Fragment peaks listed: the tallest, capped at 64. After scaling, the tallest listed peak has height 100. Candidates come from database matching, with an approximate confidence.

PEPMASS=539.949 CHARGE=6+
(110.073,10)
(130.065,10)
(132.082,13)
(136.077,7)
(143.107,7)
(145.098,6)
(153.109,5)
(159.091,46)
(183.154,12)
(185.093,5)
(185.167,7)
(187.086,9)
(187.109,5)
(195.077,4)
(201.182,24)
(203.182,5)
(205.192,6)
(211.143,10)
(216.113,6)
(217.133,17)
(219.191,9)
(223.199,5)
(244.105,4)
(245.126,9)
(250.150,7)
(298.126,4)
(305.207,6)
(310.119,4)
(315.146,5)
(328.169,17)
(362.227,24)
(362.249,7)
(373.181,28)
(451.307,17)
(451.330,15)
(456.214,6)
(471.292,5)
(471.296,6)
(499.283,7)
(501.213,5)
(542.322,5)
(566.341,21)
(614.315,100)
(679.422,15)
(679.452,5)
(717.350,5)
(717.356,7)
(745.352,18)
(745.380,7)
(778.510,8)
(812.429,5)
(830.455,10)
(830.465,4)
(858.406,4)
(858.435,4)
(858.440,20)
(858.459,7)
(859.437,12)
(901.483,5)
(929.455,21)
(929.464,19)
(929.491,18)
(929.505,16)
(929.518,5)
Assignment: [+304.2054]-GHDMLAPFTAGWQTTDVNPLVIDK[+304.2054]
Reliability: 0.90
Modifications: an iTRAQ 8-plex tag on the N-terminus and an iTRAQ 8-plex tag on K24
Molecular formula: C132[13C]14H228N36[15N]2O42S
Intensity explained: 58%
Backbone bonds with an ion: 10 of 23
Precursor neutral mass: 3233.650 Da
Ion assignments: 614.315 -> b3, 159.091 -> immonium W, 373.181 -> b4++, 362.227 -> b1, 566.341 -> y2, 858.440 -> b5, 745.352 -> b4, 929.491 -> b6, 451.307 -> y1, 217.133 -> internal ML-CO, 679.422 -> y3, 859.437 -> b5 isotope, 830.455 -> a5, 110.073 -> immonium H, 211.143 -> internal PL, 245.126 -> internal ML, 778.510 -> y4, 717.356 -> a4, 250.150 -> b2++, 499.283 -> b2, 216.113 -> internal GW-CO, 305.207 -> intact tag, 471.296 -> a2, 901.483 -> a6, 315.146 -> internal WQ, 244.105 -> internal GW

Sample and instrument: Sample species: Arachis hypogaea. Sample details: run type: fraction series; material: shell; extract: high-pH reversed-phase peptide fraction; itraq channels: mixed treatment conditions. The peptides come from proteins digested with trypsin. The spectra were recorded on TripleTOF 5600.